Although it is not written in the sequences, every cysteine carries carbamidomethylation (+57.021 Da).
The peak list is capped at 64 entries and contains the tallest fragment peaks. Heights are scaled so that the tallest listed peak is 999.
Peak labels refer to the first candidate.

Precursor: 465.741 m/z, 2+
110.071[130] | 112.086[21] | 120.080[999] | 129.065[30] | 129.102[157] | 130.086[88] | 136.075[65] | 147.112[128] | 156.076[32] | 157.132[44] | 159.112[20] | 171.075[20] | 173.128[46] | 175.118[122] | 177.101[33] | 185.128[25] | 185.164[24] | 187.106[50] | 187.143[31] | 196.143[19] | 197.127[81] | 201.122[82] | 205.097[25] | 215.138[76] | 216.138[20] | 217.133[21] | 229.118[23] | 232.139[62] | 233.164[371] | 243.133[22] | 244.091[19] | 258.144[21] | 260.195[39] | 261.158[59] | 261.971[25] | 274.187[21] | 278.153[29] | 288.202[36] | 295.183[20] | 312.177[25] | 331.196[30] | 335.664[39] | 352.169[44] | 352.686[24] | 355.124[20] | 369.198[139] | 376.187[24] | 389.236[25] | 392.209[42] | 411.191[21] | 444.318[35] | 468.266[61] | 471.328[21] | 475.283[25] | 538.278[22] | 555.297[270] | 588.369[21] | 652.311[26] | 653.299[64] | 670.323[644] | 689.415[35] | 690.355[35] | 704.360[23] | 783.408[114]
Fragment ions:
- 110.071: imm(H)
- 112.086: imm(R-NH3)
- 120.080: imm(F)
- 159.112: SV-CO internal
- 175.118: y1
- 187.106: SV internal
- 201.122: LD-CO internal
- 229.118: LD internal
- 232.139: y2
- 233.164: a2
- 261.158: b2
- 278.153: y5^2
- 335.664: y6^2
- 352.169: y3-NH3
- 369.198: y3
- 376.187: b3
- 392.209: y7^2
- 468.266: y4
- 555.297: y5
- 652.311: y6-H2O
- 653.299: y6-NH3
- 670.323: y6
- 783.408: y7
Suggested sequence: FLDSVHGR
Confidence in the match: very high
Also possible: nothing close
PTMs: none; Chemical formula: C41H63N13O12; Matched intensity: 69%; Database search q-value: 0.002

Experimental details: The digesting enzyme was trypsin. Instrument and fragmentation method: Orbitrap Exploris 480, HCD.